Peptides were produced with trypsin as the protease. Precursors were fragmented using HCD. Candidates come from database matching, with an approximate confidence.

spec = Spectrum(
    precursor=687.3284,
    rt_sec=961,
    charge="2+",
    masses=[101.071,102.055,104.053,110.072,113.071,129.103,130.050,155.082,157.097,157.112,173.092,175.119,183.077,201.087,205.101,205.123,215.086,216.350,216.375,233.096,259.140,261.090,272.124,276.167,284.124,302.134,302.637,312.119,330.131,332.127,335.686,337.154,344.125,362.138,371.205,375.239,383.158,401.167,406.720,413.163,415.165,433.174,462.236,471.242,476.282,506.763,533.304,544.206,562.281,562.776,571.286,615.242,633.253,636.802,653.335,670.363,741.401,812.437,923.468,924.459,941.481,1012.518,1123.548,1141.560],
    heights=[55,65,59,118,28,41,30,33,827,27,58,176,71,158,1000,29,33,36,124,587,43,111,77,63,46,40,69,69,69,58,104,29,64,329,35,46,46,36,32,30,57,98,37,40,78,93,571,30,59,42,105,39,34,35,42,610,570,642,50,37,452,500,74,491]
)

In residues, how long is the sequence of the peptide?
13 amino acid residues.

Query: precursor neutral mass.
Using (m/z − 1.00728) × 2, the mass is 1372.642 Da.

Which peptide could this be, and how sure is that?
TMEAEAAHGTVTR
Reliability: 0.99
Competing matches: none

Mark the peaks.
102.055 immonium E, 104.053 immonium M, 110.072 immonium H, 173.092 EA-CO internal, 175.119 y1, 183.077 EA-H2O internal, 201.087 EA internal, 205.101 a2, 215.086 b2-H2O, 233.096 b2, 259.140 y2-NH3, 261.090 ME internal, 272.124 AEA internal, 276.167 y2, 312.119 EAE-H2O internal, 330.131 EAE internal, 332.127 MEA internal, 335.686 y6 2+, 344.125 b3-H2O, 362.138 b3, 371.205 y7 2+, 375.239 y3, 401.167 EAEA internal, 406.720 y8 2+, 415.165 b4-H2O, 433.174 b4, 462.236 y9-H2O 2+, 471.242 y9 2+, 476.282 y4, 506.763 y10 2+, 533.304 y5, 544.206 b5-H2O, 562.281 y11-H2O 2+, 562.776 y11-NH3 2+, 571.286 y11 2+, 615.242 b6-H2O, 633.253 b6, 636.802 y12 2+, 653.335 y6-NH3, 670.363 y6, 741.401 y7, 812.437 y8, 923.468 y9-H2O, 924.459 y9-NH3, 941.481 y9, 1012.518 y10, 1123.548 y11-H2O, 1141.560 y11

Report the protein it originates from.
Isocitrate dehydrogenase [NADP] (EmuJ_001068500, A0A068YDW6), residues 312 to 324.

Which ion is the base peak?
Peak at m/z 205.101, assigned a2: the first 2 residues (TM), charge 1+, minus CO.

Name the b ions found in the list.
b2, b3, b4 and b6.